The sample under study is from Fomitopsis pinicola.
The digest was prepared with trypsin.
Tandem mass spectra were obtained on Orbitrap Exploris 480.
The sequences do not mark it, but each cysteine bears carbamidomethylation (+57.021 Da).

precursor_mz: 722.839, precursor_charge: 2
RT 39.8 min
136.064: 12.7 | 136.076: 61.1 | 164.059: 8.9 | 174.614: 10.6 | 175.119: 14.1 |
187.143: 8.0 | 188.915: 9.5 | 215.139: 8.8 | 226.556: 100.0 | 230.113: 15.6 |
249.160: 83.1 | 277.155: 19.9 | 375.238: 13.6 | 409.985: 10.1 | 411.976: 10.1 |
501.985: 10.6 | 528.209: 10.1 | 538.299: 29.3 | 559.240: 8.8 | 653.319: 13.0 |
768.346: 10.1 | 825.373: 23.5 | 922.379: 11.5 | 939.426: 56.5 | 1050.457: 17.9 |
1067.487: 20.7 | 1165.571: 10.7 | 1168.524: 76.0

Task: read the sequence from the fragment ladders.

The neutral mass calculated from the precursor m/z 722.839 and charge 2+ is 1443.663 Da.

Start at 19.018 (water plus a proton) and follow the y series from the C-terminus:
y1 175.119: +156.101 = R
y3 375.238: +200.119 = a gap that fits L/I + S, or T + V (order open)
y4 538.299: +163.061 = Y
y5 653.319: +115.020 = D
y6 768.346: +115.027 = D
y7 825.373: +57.027 = G
y8 939.426: +114.053 = N
y9 1067.487: +128.061 = Q
y10 1168.524: +101.037 = T
Last y -> MH+ (whole peptide): 276.15 = a gap that fits L/I + Y (order open)

These steps get as far as <276.15>TQNGDDY<200.119>R, leaving the gaps open.

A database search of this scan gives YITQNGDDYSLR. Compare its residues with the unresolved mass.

The gap of 276.15 is YI, calculated 276.147.
The gap of 200.119 is SL, calculated 200.116.
Calculated mass 1443.663 Da; observed 1443.663 Da.

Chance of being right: 99%
Peak identities:
- imm Y, 136.08
- y_1, 175.12
- int(IT-CO), 187.14
- int(IT), 215.14
- int(TQ), 230.11
- a_2, 249.16
- b_2, 277.16
- y_3, 375.24
- y_4, 538.30
- y_5, 653.32
- y_6, 768.35
- y_7, 825.37
- y_8-NH3, 922.38
- y_8, 939.43
- y_9-NH3, 1050.46
- y_9, 1067.49
- y_10, 1168.52